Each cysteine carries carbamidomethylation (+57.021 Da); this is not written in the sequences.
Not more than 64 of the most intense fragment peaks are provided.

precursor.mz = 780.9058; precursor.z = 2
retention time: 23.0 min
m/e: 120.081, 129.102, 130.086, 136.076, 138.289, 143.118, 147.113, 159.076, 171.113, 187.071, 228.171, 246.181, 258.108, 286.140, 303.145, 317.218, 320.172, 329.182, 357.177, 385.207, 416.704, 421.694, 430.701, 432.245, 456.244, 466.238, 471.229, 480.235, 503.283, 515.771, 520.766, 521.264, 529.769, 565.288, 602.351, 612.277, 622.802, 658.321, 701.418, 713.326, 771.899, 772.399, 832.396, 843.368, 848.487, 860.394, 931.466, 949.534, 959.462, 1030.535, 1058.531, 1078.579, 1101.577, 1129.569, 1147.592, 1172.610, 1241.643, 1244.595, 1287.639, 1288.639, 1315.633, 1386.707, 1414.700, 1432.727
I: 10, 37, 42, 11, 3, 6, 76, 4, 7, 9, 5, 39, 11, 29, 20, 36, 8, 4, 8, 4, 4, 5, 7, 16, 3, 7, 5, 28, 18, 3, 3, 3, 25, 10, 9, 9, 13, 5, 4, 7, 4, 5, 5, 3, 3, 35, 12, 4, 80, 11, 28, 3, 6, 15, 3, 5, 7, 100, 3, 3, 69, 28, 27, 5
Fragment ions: b10 (1244.595), b7 (959.462), y1 (147.113), b11 (1315.633), y1-NH3 (130.086), y2 (246.181), y1-H2O (129.102), y3 (317.218), b6 (860.394), internal-VAD (286.140), b7 2+ (480.235), b8 (1058.531), a12 (1386.707), b12 (1414.700), b8 2+ (529.769), b2-NH3 (303.145), y5 (503.283), y4 (432.245), b9 (1129.569), b10 2+ (622.802), a7 (931.466), Y immonium (136.076), a8 (1030.535), internal-ADA (258.108), F immonium (120.081), b9 2+ (565.288), y6 (602.351), b4 (612.277), internal-AD (187.071), b2 (320.172), internal-VADA (357.177), y11 (1241.643), b6 2+ (430.701), b5 (713.326), internal-VA (171.113), a9 (1101.577), internal-VA-CO (143.118), y2-H2O (228.171), a6 (832.396), b7-H2O 2+ (471.229), b11 2+ (658.321), p-NH3 2+ (772.399), b6-H2O 2+ (421.694), y9 (949.534), internal-VVAD (385.207), p-H2O 2+ (771.899), internal-AD-CO (159.076), y7 (701.418), y8 (848.487), b6-NH3 (843.368), y10 (1078.579), a11 M+1 (1288.639), b8-H2O 2+ M+1 (521.264), a11 (1287.639), b8-H2O 2+ (520.766)
Proposed peptides:
1. YRYETFVVADAVK (near certain, 99%)
Modified residues: none
Chemical formula: C73H109N17O21
Monoisotopic mass: 1559.7984 Da
Error: -0.9 ppm
Explained intensity: 96%
Bond coverage: 11 of 12
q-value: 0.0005
Protein's organism: Coprothermobacter proteolyticus

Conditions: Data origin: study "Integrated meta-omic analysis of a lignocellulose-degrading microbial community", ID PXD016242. Experimental condition: organism: SEM1b microbial consortium (Ruminiclostridium thermocellum, Coprothermobacter proteolyticus, Methanothermobacter thermautotrophicus and others); material: cells from culture; medium: spruce cellulose medium; time: 13 h. The proteins had been digested by trypsin. Fragmentation: HCD; instrument: Q Exactive.